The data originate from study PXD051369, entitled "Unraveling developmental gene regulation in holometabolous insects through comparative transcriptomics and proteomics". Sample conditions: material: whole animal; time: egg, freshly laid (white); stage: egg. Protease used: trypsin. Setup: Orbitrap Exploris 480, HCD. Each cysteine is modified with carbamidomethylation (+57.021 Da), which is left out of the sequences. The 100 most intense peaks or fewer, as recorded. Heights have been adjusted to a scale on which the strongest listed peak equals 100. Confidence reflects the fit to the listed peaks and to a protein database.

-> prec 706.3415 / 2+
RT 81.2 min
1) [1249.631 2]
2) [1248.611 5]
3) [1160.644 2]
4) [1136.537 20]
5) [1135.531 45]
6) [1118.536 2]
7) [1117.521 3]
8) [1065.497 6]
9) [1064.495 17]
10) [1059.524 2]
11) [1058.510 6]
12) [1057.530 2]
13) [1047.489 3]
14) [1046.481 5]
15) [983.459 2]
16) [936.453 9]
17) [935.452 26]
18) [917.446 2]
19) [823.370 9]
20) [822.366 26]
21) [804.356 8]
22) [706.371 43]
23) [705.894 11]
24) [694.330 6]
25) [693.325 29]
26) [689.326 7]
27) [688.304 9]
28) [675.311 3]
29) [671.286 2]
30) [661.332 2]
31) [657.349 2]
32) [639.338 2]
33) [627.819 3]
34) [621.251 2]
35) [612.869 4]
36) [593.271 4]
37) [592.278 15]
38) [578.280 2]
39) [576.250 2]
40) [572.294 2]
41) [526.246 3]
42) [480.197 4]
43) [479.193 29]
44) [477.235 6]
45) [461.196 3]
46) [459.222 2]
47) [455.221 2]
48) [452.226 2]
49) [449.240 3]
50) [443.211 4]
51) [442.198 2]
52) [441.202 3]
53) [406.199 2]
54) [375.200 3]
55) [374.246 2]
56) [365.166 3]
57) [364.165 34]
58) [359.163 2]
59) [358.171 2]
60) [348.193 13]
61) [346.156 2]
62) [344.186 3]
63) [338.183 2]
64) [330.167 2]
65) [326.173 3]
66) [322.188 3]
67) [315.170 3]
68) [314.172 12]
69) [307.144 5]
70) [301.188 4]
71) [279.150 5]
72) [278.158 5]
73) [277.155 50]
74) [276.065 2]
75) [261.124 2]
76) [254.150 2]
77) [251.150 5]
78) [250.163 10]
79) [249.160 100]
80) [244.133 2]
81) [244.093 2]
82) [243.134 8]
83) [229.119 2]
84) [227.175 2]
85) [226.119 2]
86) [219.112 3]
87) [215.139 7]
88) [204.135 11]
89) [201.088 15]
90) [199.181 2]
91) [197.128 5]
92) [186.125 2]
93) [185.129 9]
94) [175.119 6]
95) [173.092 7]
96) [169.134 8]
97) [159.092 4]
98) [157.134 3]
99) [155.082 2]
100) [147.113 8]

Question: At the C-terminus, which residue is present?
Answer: K (lysine).

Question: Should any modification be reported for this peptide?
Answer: The answer is no.

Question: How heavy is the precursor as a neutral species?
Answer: It comes to 1410.668 Da, via (m/z − 1.00728) × 2.

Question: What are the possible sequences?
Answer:
* YLAELETLDCGK: very high

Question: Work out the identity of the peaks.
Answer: 147.11 y1 | 157.13 int LA-CO | 173.09 int AE-CO | 185.13 int LA | 186.13 y2-H2O | 197.13 int TL-H2O | 201.09 int AE | 204.14 y2 | 215.14 int TL | 229.12 int LD | 243.13 int EL | 249.16 a2 | 250.16 a2 M+1 | 276.07 int DC | 277.16 b2 | 278.16 b2 M+1 | 314.17 int LAE | 330.17 int TLD | 346.16 y3-H2O | 348.19 b3 | 364.17 y3 | 365.17 y3 M+1 | 443.21 int AELE | 449.24 a4 | 459.22 b4-H2O | 477.24 b4 | 479.19 y4 | 480.20 y4 M+1 | 592.28 y5 | 675.31 y6-H2O | 693.33 y6 | 694.33 y6 M+1 | 804.36 y7-H2O | 822.37 y7 | 823.37 y7 M+1 | 917.45 y8-H2O | 935.45 y8 | 936.45 y8 M+1 | 1046.48 y9-H2O | 1047.49 y9-H2O M+1 | 1064.50 y9 | 1065.50 y9 M+1 | 1117.52 y10-H2O | 1135.53 y10 | 1136.54 y10 M+1 | 1248.61 y11

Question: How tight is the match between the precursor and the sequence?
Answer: Error -1.2 ppm vs. calculated m/z 706.3423.

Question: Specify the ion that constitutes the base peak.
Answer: What appears at m/z 249.160 is a2, namely the first 2 residues (YL), charge 1+, minus CO.

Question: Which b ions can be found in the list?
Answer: b2, b3 and b4.

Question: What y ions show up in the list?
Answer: y1, y2, y3, y4, y5, y6, y7, y8, y9, y10 and y11.